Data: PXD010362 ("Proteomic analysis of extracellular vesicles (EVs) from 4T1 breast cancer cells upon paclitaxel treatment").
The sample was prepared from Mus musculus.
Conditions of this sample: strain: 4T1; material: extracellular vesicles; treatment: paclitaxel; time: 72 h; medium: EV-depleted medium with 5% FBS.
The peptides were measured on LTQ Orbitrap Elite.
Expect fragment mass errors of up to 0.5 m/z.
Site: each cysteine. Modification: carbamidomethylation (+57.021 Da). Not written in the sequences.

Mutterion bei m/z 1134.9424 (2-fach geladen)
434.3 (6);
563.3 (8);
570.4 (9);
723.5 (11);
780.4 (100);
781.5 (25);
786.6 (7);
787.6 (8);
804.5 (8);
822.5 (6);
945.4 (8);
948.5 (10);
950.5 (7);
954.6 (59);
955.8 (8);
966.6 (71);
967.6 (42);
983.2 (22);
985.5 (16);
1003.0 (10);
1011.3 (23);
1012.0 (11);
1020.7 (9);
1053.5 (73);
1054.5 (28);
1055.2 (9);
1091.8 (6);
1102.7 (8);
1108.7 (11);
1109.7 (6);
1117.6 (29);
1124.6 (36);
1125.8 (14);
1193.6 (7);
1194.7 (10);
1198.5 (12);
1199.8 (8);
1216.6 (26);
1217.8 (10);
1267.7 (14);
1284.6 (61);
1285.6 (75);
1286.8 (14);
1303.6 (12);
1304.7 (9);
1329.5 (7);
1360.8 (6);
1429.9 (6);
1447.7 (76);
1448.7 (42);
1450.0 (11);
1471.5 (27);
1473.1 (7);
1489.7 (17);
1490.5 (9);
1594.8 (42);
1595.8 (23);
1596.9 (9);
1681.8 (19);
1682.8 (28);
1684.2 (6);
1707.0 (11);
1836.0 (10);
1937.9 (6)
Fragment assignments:
434.3,y4
563.3,y5
570.4,b6-H2O
723.5,y6
780.4,y7
781.5,y7 13C
804.5,b8-H2O
822.5,b8
948.5,y8-H2O
954.6,y16^2+
966.6,y8
967.6,y8 13C
983.2,y17^2+
985.5,b9
1053.5,y9
1054.5,y9 13C
1091.8,y19^2+
1124.6,y10
1198.5,b11-H2O
1216.6,b11
1217.8,b11 13C
1267.7,y11-NH3
1284.6,y11
1285.6,b12-H2O
1303.6,b12
1304.7,b12 13C
1447.7,y12
1448.7,y12 13C
1489.7,b13
1490.5,b13 13C
1681.8,y14
Proposed sequence: SCGGPEAYYCASWGCETTGR
Probability: 99%
Next best: none in contention
Modifications: only the fixed ones
Explained intensity: 69%
Cleavages seen: 13 of 19
Protein: Retrovirus-related Env polyprotein from Fv-4 locus (Fv4, P11370)
Position in protein: 163-182
Protein's organism: Mus musculus
Neutral mass: 2267.870 Da